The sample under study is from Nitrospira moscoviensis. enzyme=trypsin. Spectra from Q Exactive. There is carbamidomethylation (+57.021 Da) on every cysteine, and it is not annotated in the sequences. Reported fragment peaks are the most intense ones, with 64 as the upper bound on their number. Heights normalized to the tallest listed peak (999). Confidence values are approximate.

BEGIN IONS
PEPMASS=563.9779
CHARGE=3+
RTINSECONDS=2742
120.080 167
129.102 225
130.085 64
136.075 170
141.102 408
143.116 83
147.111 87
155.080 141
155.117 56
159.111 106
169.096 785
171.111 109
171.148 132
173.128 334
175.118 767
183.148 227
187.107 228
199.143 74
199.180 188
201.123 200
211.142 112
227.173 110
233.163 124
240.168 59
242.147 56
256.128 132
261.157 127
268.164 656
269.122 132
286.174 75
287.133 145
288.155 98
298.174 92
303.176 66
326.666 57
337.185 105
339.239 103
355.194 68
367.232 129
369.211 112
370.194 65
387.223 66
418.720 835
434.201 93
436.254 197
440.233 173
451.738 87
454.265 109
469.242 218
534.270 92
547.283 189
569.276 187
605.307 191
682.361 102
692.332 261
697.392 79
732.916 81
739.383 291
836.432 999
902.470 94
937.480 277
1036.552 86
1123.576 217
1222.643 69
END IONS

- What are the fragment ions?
  m/z 141.10: int PA-CO
m/z 143.12: int AV-CO
m/z 155.08: int PG
m/z 159.11: int VS-CO
m/z 169.10: int PA
m/z 171.11: int AV
m/z 171.15: int VV-CO
m/z 173.13: a2
m/z 175.12: y1
m/z 187.11: int VS
m/z 199.14: int VV
m/z 201.12: b2
m/z 256.13: int SPA
m/z 268.16: int PAV
m/z 286.17: int VVS
m/z 288.16: int SVT
m/z 298.17: b3
m/z 303.18: y2
m/z 355.19: int SPAV
m/z 367.23: int PAVV
m/z 369.21: b4
m/z 370.19: y6++
m/z 387.22: int VSVT
m/z 418.72: y7++
m/z 440.23: y3
m/z 454.27: int PAVVS
m/z 469.24: y8++
m/z 569.28: y4
m/z 682.36: y5
m/z 739.38: y6
m/z 836.43: y7
m/z 937.48: y8
m/z 1036.55: y9
m/z 1123.58: y10
m/z 1222.64: y11

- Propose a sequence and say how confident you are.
  #1 LSPAVVSVTPGLEHQR [high, 99%]

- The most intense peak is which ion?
  Identity of m/z 836.432: y7 - the last 7 residues (PGLEHQR), charge 1+.